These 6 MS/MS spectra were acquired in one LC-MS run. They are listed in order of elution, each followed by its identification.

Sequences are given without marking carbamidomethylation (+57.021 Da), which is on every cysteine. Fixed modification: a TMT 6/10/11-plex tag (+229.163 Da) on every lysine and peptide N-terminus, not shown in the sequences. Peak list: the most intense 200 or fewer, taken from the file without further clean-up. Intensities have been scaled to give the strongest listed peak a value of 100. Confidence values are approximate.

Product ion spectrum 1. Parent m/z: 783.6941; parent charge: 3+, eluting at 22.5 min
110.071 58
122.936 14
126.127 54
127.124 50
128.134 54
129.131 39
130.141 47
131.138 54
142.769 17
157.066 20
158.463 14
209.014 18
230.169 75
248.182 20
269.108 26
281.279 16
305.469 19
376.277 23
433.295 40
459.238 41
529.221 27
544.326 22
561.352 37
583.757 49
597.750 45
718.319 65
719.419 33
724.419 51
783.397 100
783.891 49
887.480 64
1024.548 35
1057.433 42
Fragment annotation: 376.277 [y1] | 433.295 [y2] | 561.352 [y3] | 724.419 [y4] | 887.480 [y5] | 1024.548 [y6] | 459.238 [b2] | 718.319 [b5] | 1057.433 [b8] | 529.221 [b8++] | 597.750 [b9++] | 544.326 [y3-NH3] | 269.108 [HM internal] | 110.071 [Imm-H] | 230.169 [cleaved tag] | 126.127 [reporter ion] | 127.124 [reporter ion] | 128.134 [reporter ion] | 129.131 [reporter ion] | 130.141 [reporter ion] | 131.138 [reporter ion]
Likeliest peptide: NDSGDHSDHMHYYQGK
Confidence: 99%

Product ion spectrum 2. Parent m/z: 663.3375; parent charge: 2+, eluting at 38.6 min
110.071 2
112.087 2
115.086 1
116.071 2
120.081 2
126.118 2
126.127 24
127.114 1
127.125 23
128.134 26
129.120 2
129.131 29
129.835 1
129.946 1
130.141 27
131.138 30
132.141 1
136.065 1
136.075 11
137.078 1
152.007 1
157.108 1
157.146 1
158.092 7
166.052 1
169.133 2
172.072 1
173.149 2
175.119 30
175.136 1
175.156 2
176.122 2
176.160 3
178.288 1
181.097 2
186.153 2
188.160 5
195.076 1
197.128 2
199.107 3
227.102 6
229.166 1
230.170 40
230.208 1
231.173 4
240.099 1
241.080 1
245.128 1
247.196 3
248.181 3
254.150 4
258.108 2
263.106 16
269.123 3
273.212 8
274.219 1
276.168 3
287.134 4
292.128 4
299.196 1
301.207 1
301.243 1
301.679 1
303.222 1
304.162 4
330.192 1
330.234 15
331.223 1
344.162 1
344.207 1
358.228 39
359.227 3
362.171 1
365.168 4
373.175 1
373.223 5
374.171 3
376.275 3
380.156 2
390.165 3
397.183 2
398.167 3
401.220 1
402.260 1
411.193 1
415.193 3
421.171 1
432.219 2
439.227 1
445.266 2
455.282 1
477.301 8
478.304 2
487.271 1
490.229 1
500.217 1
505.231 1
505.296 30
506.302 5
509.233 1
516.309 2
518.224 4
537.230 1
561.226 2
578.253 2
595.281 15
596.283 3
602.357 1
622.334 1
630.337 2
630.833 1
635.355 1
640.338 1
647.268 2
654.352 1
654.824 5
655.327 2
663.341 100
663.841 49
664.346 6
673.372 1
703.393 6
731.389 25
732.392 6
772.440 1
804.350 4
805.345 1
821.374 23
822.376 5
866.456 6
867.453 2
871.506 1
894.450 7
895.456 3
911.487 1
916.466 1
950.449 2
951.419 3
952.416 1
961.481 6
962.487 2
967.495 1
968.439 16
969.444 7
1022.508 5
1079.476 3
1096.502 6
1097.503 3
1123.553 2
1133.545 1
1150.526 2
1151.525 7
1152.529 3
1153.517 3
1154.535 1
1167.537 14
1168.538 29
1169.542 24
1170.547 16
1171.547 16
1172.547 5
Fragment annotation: 175.119 [y1] | 304.162 [y2] | 432.219 [y3] | 595.281 [y4] | 821.374 [y6] | 411.193 [y6++] | 968.439 [y7] | 358.228 [b1] | 505.296 [b2] | 602.357 [b3] | 731.389 [b4] | 894.450 [b5] | 1022.508 [b6] | 157.108 [y1-H2O] | 158.092 [y1-NH3] | 287.134 [y2-NH3] | 415.193 [y3-NH3] | 578.253 [y4-NH3] | 804.350 [y6-NH3] | 951.419 [y7-NH3] | 1133.545 [b7-H2O] | 330.234 [a1] | 477.301 [a2] | 703.393 [a4] | 866.456 [a5] | 654.824 [prec-NH3++] | 199.107 [PE-CO internal] | 227.102 [PE internal] | 240.099 [QE-H2O internal] | 245.128 [FP internal] | 258.108 [QE internal] | 292.128 [YQ internal] | 374.171 [FPE internal] | 390.165 [PEY internal] | 421.171 [EYQ internal] | 518.224 [PEYQ internal] | 537.230 [FPEY internal] | 647.268 [PEYQE internal] | 112.087 [Imm-R-NH3] | 120.081 [Imm-F] | 136.075 [Imm-Y] | 230.170 [cleaved tag] | 126.118 [reporter ion] | 126.127 [reporter ion] | 127.125 [reporter ion] | 128.134 [reporter ion] | 129.131 [reporter ion] | 130.141 [reporter ion] | 131.138 [reporter ion] | 132.141 [reporter ion 13C] | 137.078 [Imm-Y 13C] | 176.122 [y1 13C] | 231.173 [cleaved tag 13C] | 478.304 [a2 13C] | 506.302 [b2 13C] | 596.283 [y4 13C] | 655.327 [prec-NH3++ 13C] | 732.392 [b4 13C] | 822.376 [y6 13C] | 867.453 [a5 13C] | 895.456 [b5 13C] | 952.416 [y7-NH3 13C] | 969.444 [y7 13C]
Likeliest peptide: QFPEYQER
Confidence: 99%

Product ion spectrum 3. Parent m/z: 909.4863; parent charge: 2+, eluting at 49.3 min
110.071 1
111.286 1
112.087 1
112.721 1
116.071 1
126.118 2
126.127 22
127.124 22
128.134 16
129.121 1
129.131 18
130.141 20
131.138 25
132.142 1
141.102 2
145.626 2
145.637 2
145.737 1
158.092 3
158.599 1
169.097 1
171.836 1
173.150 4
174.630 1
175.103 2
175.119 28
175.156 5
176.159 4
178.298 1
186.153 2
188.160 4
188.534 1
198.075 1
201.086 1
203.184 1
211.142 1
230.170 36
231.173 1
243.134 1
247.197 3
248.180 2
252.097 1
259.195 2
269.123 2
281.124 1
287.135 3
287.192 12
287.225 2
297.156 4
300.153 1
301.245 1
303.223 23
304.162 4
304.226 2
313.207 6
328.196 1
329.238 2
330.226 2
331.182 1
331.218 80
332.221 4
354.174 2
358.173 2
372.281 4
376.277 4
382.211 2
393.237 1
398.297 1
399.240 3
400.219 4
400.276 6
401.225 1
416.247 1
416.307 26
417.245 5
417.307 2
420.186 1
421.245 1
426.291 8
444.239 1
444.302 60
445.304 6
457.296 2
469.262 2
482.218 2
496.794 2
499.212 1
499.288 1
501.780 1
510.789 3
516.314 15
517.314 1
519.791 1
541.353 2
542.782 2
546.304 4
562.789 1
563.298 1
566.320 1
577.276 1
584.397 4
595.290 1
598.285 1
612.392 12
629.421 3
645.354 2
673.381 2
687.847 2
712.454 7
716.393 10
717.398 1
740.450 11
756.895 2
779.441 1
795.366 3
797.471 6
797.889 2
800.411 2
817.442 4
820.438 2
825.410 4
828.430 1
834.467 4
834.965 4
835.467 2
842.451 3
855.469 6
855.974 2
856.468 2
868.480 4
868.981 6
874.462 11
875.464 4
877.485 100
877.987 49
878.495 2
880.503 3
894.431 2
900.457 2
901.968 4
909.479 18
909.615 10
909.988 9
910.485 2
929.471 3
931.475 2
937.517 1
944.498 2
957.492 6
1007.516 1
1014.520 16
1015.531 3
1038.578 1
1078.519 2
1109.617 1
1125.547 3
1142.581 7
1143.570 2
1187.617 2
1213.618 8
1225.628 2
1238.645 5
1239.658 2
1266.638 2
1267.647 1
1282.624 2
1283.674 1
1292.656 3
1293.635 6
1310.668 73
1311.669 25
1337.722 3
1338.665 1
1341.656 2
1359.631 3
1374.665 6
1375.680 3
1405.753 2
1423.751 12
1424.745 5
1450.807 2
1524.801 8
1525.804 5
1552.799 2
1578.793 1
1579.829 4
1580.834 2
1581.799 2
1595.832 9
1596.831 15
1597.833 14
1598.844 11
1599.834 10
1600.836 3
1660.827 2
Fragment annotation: 175.119 [y1] | 304.162 [y2] | 417.245 [y3] | 516.314 [y4] | 645.354 [y5] | 716.393 [y6] | 817.442 [y7] | 874.462 [y8] | 1078.519 [y10] | 1374.665 [y13] | 331.218 [b1] | 444.302 [b2] | 541.353 [b3] | 612.392 [b4] | 740.450 [b5] | 797.471 [b6] | 944.498 [b7] | 158.092 [y1-NH3] | 287.135 [y2-NH3] | 400.219 [y3-NH3] | 499.288 [y4-NH3] | 800.411 [y7-NH3] | 1014.520 [y10-CH4SO] | 1142.581 [y11-CH4SO] | 1213.618 [y12-CH4SO] | 1310.668 [y13-CH4SO] | 1423.751 [y14-CH4SO] | 426.291 [b2-H2O] | 880.503 [b7-CH4SO] | 1038.578 [b9-CH4SO] | 1109.617 [b10-CH4SO] | 1337.722 [b12-CH4SO] | 1450.807 [b13-CH4SO] | 303.223 [a1] | 416.307 [a2] | 584.397 [a4] | 712.454 [a5] | 877.485 [prec-CH4SO++] | 909.479 [prec++] | 141.102 [PA-CO internal] | 169.097 [PA internal] | 201.086 [AE internal] | 243.134 [LE internal] | 297.156 [PAQ internal] | 300.153 [AEV internal] | 112.087 [Imm-R-NH3] | 230.170 [cleaved tag] | 126.118 [reporter ion] | 126.127 [reporter ion] | 127.124 [reporter ion] | 128.134 [reporter ion] | 129.131 [reporter ion] | 130.141 [reporter ion] | 131.138 [reporter ion] | 132.142 [reporter ion 13C] | 231.173 [cleaved tag 13C] | 304.226 [a1 13C] | 332.221 [b1 13C] | 401.225 [y3-NH3 13C] | 417.307 [a2 13C] | 445.304 [b2 13C] | 517.314 [y4 13C] | 717.398 [y6 13C] | 875.464 [y8 13C] | 877.987 [prec-CH4SO++ 13C] | 878.495 [prec-CH4SO++ 13C2] | 909.988 [prec++ 13C] | 910.485 [prec++ 13C2] | 1015.531 [y10-CH4SO 13C] | 1311.669 [y13-CH4SO 13C] | 1375.680 [y13 13C] | 1424.745 [y14-CH4SO 13C]
Likeliest peptide: TLPAQGM(+15.99)GTAEVLER
Confidence: 99%

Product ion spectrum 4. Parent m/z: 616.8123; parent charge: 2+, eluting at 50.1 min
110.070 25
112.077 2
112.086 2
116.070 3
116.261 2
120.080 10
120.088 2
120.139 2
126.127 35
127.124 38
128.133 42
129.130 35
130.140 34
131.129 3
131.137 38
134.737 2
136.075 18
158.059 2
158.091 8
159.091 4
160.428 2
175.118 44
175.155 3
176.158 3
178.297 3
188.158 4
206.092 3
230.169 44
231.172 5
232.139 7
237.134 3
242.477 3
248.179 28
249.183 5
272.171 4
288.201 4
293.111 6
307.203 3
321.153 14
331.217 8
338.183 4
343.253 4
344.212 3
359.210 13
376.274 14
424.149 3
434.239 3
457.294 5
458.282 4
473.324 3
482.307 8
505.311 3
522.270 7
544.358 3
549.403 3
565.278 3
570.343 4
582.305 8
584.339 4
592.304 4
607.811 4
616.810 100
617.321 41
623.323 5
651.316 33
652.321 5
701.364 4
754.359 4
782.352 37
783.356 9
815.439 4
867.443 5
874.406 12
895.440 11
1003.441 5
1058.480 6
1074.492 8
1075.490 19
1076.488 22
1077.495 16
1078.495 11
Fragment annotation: 175.118 [y1] | 338.183 [y2] | 582.305 [y4] | 874.406 [y6] | 359.210 [b1] | 522.270 [b2] | 651.316 [b3] | 782.352 [b4] | 895.440 [b5] | 158.091 [y1-NH3] | 321.153 [y2-NH3] | 434.239 [y3-NH3] | 565.278 [y4-NH3] | 331.217 [a1] | 623.323 [a3] | 754.359 [a4] | 867.443 [a5] | 607.811 [prec-H2O++] | 616.810 [prec++] | 293.111 [YE internal] | 424.149 [YEM internal] | 112.086 [Imm-R-NH3] | 136.075 [Imm-Y] | 230.169 [cleaved tag] | 126.127 [reporter ion] | 127.124 [reporter ion] | 128.133 [reporter ion] | 129.130 [reporter ion] | 130.140 [reporter ion] | 131.137 [reporter ion] | 231.172 [cleaved tag 13C] | 652.321 [b3 13C] | 783.356 [b4 13C]
Likeliest peptide: EYEMIYR
Confidence: 98%

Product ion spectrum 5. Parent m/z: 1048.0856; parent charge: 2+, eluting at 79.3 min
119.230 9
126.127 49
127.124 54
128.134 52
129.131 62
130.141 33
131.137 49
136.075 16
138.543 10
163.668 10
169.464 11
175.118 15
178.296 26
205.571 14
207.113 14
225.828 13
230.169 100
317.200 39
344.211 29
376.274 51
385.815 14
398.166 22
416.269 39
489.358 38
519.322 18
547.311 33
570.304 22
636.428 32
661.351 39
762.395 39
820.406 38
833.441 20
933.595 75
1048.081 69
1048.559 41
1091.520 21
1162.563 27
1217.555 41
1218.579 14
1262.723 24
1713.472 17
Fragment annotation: 376.274 [y1] | 489.358 [y2] | 636.428 [y3] | 933.595 [y6] | 1262.723 [y10] | 317.200 [b1] | 416.269 [b2] | 547.311 [b3] | 661.351 [b4] | 762.395 [b5] | 833.441 [b6] | 1091.520 [b9] | 1162.563 [b10] | 519.322 [a3] | 1048.081 [prec++] | 230.169 [cleaved tag] | 126.127 [reporter ion] | 127.124 [reporter ion] | 128.134 [reporter ion] | 129.131 [reporter ion] | 130.141 [reporter ion] | 131.137 [reporter ion]
Likeliest peptide: SVMNTAGNSAPSLFLK
Confidence: 99%

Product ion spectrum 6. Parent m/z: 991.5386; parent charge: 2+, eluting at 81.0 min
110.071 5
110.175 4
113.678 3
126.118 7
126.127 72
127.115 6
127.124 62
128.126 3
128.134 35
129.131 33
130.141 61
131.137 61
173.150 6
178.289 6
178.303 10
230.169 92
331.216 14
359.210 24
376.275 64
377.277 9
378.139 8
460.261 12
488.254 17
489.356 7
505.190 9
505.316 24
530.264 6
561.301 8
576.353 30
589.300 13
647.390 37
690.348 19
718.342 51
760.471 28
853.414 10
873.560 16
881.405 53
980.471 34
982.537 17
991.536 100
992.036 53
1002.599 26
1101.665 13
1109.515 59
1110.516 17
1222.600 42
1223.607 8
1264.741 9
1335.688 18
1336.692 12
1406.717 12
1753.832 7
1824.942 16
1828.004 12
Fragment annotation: 376.275 [y1] | 505.316 [y2] | 576.353 [y3] | 647.390 [y4] | 760.471 [y5] | 873.560 [y6] | 1002.599 [y7] | 1101.665 [y8] | 1264.741 [y9] | 359.210 [b1] | 488.254 [b2] | 589.300 [b3] | 718.342 [b4] | 881.405 [b5] | 980.471 [b6] | 1109.515 [b7] | 1222.600 [b8] | 1335.688 [b9] | 1406.717 [b10] | 331.216 [a1] | 460.261 [a2] | 561.301 [a3] | 690.348 [a4] | 853.414 [a5] | 982.537 [prec-H2O++] | 991.536 [prec++] | 230.169 [cleaved tag] | 126.118 [reporter ion] | 126.127 [reporter ion] | 127.124 [reporter ion] | 128.126 [reporter ion] | 128.134 [reporter ion] | 129.131 [reporter ion] | 130.141 [reporter ion] | 131.137 [reporter ion] | 377.277 [y1 13C] | 992.036 [prec++ 13C] | 1110.516 [b7 13C] | 1223.607 [b8 13C] | 1336.692 [b9 13C]
Likeliest peptide: EETEYVELLAAEK
Confidence: 99%

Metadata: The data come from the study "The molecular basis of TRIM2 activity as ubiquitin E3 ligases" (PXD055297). Species listed for the study: Homo sapiens and Mus musculus. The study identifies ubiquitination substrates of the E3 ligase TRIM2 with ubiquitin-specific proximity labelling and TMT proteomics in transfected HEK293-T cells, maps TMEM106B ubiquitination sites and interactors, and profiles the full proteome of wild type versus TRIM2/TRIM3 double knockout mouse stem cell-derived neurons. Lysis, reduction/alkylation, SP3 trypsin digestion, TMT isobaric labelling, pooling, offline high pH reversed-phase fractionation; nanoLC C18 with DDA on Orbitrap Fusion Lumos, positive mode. Recorded for this sample: method: TMT isobaric labelling, high pH reversed-phase fractionation, nanoLC-MS/MS DDA; fraction: fraction 7. Proteins were proteolysed with trypsin. Fragmentation used: HCD.